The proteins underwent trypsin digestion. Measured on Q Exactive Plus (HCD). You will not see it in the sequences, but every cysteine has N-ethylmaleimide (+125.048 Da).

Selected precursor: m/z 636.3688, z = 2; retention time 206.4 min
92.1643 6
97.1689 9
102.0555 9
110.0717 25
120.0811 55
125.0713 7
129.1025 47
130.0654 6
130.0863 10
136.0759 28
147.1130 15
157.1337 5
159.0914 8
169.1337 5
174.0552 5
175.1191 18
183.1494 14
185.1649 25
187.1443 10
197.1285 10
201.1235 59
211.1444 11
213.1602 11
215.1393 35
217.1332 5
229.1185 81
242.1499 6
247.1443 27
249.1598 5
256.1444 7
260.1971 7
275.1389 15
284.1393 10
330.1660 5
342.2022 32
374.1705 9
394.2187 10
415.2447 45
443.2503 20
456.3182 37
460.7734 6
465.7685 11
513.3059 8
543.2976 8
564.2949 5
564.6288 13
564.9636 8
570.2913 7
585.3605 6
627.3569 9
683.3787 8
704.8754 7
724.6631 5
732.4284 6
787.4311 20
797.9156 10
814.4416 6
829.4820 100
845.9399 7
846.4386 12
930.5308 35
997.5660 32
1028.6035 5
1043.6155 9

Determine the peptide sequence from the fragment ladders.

Neutral precursor mass: 1270.723 Da, from m/z 636.3688 at charge 2+.

The y series is read from the C-terminus and starts from water plus a proton (19.018):
y1 147.1130: +128.0952 = K
y2 260.1971: +113.0841 = L/I
y4 456.3182: +196.1211 = a mass that would fit P + V
y5 585.3605: +129.0423 = E
y6 732.4284: +147.0679 = F
y7 829.4820: +97.0536 = P
y8 930.5308: +101.0488 = T
y9 1043.6155: +113.0847 = L/I
Mass difference, last y ion to MH+: 228.11 = a mass that would fit D + L/I, or E + V

b series, read from the N-terminus, starting from a proton (1.007):
b2 229.1185: +228.1112 = a mass that would fit D + L/I, or E + V, or M + P
b3 342.2022: +113.0837 = L/I
b4 443.2503: +101.0481 = T

Combined: [228.1112]LTPFE[196.1211]LK. These steps give only the mass of each gap. Read L as L or I.

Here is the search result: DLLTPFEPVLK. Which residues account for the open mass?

DL weighs 228.111, for the gap of 228.1112.
PV weighs 196.121, for the gap of 196.1211.
The peptide's calculated mass is 1270.717 Da.

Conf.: 0.99
What each peak is:
| m/z | ion |
|---|---|
| 829.4820 | y7 |
| 229.1185 | b2 |
| 201.1235 | a2 |
| 120.0811 | immonium F |
| 129.1025 | y1-H2O |
| 415.2447 | y7 2+ |
| 456.3182 | y4 |
| 930.5308 | y8 |
| 215.1393 | int LT |
| 342.2022 | b3 |
| 185.1649 | int VL-CO |
| 443.2503 | b4 |
| 147.1130 | y1 |
| 465.7685 | y8 2+ |
| 213.1602 | int VL |
| 197.1285 | int PV |
| 187.1443 | int LT-CO |
| 130.0863 | y1-NH3 |
| 627.3569 | precursor-H2O 2+ |
| 102.0555 | immonium E |
| 1043.6155 | y9 |
| 374.1705 | int PFE |
| 513.3059 | y9-H2O 2+ |
| 683.3787 | int PFEPVL |
| 260.1971 | y2 |
| 570.2913 | int PFEPV |
| 732.4284 | y6 |
| 585.3605 | y5 |
| 169.1337 | int PV-CO |